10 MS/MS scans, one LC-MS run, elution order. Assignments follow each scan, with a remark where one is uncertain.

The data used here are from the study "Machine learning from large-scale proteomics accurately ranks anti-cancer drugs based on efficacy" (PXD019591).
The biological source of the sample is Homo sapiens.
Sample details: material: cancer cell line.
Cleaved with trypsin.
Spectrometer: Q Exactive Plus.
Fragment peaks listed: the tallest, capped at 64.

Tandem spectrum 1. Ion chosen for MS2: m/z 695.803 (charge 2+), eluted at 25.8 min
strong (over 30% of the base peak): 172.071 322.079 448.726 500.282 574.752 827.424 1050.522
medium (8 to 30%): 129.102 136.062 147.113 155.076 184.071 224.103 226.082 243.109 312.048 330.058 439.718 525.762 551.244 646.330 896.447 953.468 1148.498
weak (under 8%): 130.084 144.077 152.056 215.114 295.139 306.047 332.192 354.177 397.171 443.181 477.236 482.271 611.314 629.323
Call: NGAPGS[Phospho]PTEPAGQK, probability 99%
Matched peaks:
* 129.102 = y1-18
* 130.084 = y1-17
* 144.077 = a2
* 147.113 = y1
* 172.071 = b2
* 215.114 = a3
* 226.082 = b3-17
* 243.109 = b3
* 322.079 = PGS[Phospho] internal
* 332.192 = y3
* 354.177 = PAGQ internal
* 448.726 = y9-98^2
* 477.236 = y10-98^2
* 500.282 = y5
* 525.762 = y11-98^2
* 574.752 = y11^2
* 611.314 = y6-18
* 629.323 = y6
* 827.424 = y8
* 896.447 = y9-98
* 953.468 = y10-98
* 1050.522 = y11-98
* 1148.498 = y11

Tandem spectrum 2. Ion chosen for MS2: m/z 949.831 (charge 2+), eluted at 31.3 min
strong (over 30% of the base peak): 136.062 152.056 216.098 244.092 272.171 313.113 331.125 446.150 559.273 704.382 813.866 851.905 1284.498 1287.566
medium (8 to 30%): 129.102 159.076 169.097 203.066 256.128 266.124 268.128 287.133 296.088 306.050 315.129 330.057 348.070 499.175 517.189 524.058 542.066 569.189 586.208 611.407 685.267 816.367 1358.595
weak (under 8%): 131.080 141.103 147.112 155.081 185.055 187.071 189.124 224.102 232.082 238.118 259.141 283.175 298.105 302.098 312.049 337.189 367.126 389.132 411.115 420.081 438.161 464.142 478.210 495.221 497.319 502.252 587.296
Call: DSQDASAEQS[Phospho]DHDDEVA, probability 70%; else DSQDAS[Phospho]AEQSDHDDEVA, probability 20%
Matched peaks for the first candidate:
* 185.055 = b2-18
* 189.124 = y2
* 203.066 = b2
* 313.113 = b3-18
* 331.125 = b3
* 446.150 = b4
* 499.175 = b5-18
* 517.189 = b5
* 586.208 = b6-18
* 1284.498 = y12-98

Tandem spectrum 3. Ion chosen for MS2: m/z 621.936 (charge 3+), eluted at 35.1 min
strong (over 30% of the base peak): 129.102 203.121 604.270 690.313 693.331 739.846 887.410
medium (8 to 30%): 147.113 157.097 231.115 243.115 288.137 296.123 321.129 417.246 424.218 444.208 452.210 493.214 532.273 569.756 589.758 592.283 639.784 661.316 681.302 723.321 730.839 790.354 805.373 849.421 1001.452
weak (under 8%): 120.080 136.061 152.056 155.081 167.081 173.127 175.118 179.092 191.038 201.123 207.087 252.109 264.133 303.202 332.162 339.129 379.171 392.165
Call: GVMVTAS[Phospho]HNPEEDNGVK, probability 95%
Matched peaks:
* 129.102 = a2
* 147.113 = y1
* 157.097 = b2
* 173.127 = VT-28 internal
* 201.123 = VT internal
* 203.121 = VM-28 internal
* 231.115 = VM internal
* 252.109 = HN internal
* 288.137 = b3
* 303.202 = y3
* 332.162 = MVT internal
* 417.246 = y4
* 444.208 = y8^2
* 532.273 = y5
* 569.756 = y10^2
* 604.270 = y11-98^2
* 639.784 = y12-98^2
* 661.316 = y6
* 690.313 = y13-98^2
* 739.846 = y14-98^2
* 790.354 = y7
* 805.373 = y15-98^2
* 887.410 = y8
* 1001.452 = y9

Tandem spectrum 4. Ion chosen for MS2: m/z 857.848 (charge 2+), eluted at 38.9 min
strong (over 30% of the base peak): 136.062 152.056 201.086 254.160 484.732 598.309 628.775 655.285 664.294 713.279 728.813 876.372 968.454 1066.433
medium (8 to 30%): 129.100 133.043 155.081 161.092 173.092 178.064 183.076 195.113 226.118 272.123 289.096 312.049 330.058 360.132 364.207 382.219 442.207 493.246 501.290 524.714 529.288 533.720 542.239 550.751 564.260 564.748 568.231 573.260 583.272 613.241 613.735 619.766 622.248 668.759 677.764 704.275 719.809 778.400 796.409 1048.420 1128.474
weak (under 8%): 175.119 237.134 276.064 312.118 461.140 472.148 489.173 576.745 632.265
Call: RPQFS[Phospho]PTGDC[Carbamidomethyl]QAEAA, probability 98%
Matched peaks:
* 133.043 = Imm-C(cam)
* 161.092 = y2
* 173.092 = AE-28 internal
* 183.076 = AE-18 internal
* 201.086 = AE internal
* 226.118 = PQ internal
* 237.134 = b2-17
* 254.160 = b2
* 272.123 = y3-18
* 276.064 = DC[Carbamidomethyl] internal
* 289.096 = C[Carbamidomethyl]Q internal
* 360.132 = C[Carbamidomethyl]QA internal
* 364.207 = b3-18
* 382.219 = b3
* 461.140 = GDC[Carbamidomethyl]Q internal
* 484.732 = b9-98^2
* 489.173 = C[Carbamidomethyl]QAE internal
* 501.290 = a4
* 524.714 = b9-18^2
* 529.288 = b4
* 533.720 = b9^2
* 564.748 = b10-98^2
* 598.309 = b5-98
* 613.735 = b10^2
* 628.775 = b11-98^2
* 664.294 = b12-98^2
* 668.759 = b11-18^2
* 677.764 = b11^2
* 704.275 = b12-18^2
* 713.279 = b12^2
* 728.813 = b13-98^2
* 796.409 = b7-98
* 876.372 = b7-18
* 968.454 = b9-98
* 1048.420 = b9-18
* 1066.433 = b9

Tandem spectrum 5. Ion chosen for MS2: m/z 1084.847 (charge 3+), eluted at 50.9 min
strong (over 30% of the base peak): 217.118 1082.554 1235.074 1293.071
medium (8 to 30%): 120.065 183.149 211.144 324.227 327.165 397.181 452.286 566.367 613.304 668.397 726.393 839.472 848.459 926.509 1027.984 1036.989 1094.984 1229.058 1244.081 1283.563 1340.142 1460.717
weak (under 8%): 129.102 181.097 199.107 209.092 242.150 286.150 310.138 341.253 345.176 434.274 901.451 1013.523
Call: RGAAAADLLSSS[Phospho]PESQHGGTQSPGGGQPLLQPT, probability 55%; else RGAAAADLLSSSPESQHGGTQS[Phospho]PGGGQPLLQPT, probability 25%
Matched peaks for the first candidate:
* 120.065 = y1
* 183.149 = PL-28 internal
* 199.107 = y2-18
* 211.144 = PL internal
* 217.118 = y2
* 242.150 = LQ internal
* 324.227 = PLL internal
* 327.165 = y3-18
* 345.176 = y3
* 397.181 = PGGGQ internal
* 452.286 = QPLL internal
* 613.304 = b7
* 668.397 = y6
* 726.393 = b8
* 839.472 = b9
* 926.509 = b10
* 1082.554 = b12-98
* 1094.984 = b22^2
* 1244.081 = b27-98^2
* 1293.071 = b27^2

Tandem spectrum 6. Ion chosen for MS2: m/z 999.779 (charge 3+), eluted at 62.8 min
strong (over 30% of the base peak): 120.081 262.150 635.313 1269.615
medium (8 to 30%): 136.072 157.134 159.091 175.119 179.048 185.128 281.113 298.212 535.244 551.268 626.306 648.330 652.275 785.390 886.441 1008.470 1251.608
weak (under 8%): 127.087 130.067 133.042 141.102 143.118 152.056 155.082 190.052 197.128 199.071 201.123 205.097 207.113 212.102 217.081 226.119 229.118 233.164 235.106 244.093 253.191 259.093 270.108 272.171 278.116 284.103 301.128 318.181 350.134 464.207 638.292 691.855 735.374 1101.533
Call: ALLFS[Phospho]SDEEDQWNIPASQTHLASDSR, probability 45%; else ALLFSS[Phospho]DEEDQWNIPASQTHLASDSR, probability 40%
Matched peaks for the first candidate:
* 120.081 = Imm-F
* 157.134 = a2
* 159.091 = Imm-W
* 175.119 = y1
* 185.128 = b2
* 244.093 = DQ internal
* 259.093 = EE internal
* 262.150 = y2
* 298.212 = b3
* 301.128 = WN internal
* 464.207 = y4
* 535.244 = y5
* 551.268 = y10^2
* 626.306 = y12-18^2
* 635.313 = y12^2
* 648.330 = y6
* 691.855 = y13^2
* 785.390 = y7
* 886.441 = y8
* 1101.533 = y10
* 1251.608 = y12-18
* 1269.615 = y12

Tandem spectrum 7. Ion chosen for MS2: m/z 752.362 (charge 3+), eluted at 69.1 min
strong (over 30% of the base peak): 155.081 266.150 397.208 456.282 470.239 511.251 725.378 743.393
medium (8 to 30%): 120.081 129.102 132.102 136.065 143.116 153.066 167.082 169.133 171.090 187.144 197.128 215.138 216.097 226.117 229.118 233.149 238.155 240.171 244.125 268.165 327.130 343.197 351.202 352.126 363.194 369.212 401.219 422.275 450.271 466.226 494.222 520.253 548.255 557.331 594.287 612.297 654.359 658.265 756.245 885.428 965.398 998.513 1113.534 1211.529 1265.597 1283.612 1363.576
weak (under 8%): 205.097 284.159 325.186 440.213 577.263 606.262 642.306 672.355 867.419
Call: DKVLTDS[Phospho]GSLDSTIPGIENTI, probability 75%; else DKVLTDSGS[Phospho]LDSTIPGIENTI, probability 25%
Matched peaks for the first candidate:
* 132.102 = y1
* 215.138 = y2-18
* 226.117 = b2-18
* 233.149 = y2
* 268.165 = IPG internal
* 325.186 = b3-18
* 343.197 = b3
* 369.212 = TIPG internal
* 397.208 = PGIE internal
* 456.282 = b4
* 511.251 = PGIEN internal
* 557.331 = b5
* 606.262 = b11^2
* 612.297 = PGIENT internal
* 672.355 = b6
* 725.378 = y7-18
* 743.393 = y7
* 885.428 = b9-98
* 965.398 = b9-18
* 998.513 = b10-98
* 1113.534 = b11-98
* 1211.529 = b11

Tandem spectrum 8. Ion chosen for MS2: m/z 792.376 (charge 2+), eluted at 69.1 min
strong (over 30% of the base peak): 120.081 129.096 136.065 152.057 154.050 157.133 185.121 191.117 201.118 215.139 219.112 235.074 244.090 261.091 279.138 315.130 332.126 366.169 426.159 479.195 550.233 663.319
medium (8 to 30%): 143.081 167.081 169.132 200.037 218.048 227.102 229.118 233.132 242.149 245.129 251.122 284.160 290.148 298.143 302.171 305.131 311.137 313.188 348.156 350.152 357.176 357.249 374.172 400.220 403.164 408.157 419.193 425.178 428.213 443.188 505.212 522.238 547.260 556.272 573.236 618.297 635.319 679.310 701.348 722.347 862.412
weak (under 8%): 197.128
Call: AFMEALQAGADISM[Oxidation]I, probability 99%
Matched peaks:
* 120.081 = Imm-F
* 191.117 = a2
* 215.139 = y2-64
* 219.112 = b2
* 244.090 = GAD internal
* 279.138 = y2
* 302.171 = y3-64
* 313.188 = ALQ internal
* 315.130 = AGAD internal
* 332.126 = MEA internal
* 348.156 = y3-18
* 350.152 = b3
* 357.176 = GADI internal
* 366.169 = y3
* 408.157 = FME internal
* 479.195 = b4
* 522.238 = a5
* 550.233 = b5
* 635.319 = a6
* 663.319 = b6
* 722.347 = y7
* 862.412 = b8

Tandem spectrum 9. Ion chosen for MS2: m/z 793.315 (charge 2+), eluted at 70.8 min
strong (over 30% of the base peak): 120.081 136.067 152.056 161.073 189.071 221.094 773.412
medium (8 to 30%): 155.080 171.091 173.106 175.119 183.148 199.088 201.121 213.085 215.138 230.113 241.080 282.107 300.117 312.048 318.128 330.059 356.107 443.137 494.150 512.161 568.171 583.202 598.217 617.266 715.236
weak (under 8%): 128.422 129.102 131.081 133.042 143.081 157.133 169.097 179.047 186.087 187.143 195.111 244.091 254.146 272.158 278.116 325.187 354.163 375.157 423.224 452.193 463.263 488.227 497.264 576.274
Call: TQS[Phospho]GNFYTDTLGMA, probability 80%
Matched peaks:
* 120.081 = Imm-F
* 213.085 = b2-17
* 221.094 = y2
* 230.113 = b2
* 278.116 = y3
* 568.171 = b5
* 617.266 = b6-98
* 715.236 = b6

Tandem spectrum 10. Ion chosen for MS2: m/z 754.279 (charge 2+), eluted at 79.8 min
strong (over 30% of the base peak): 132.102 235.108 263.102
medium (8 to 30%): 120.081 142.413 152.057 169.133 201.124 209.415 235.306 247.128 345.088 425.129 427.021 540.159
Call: DFFDPVES[Phospho]DEDI, probability 60%
Matched peaks:
* 120.081 = Imm-F
* 132.102 = y1
* 235.108 = a2
* 247.128 = y2
* 263.102 = b2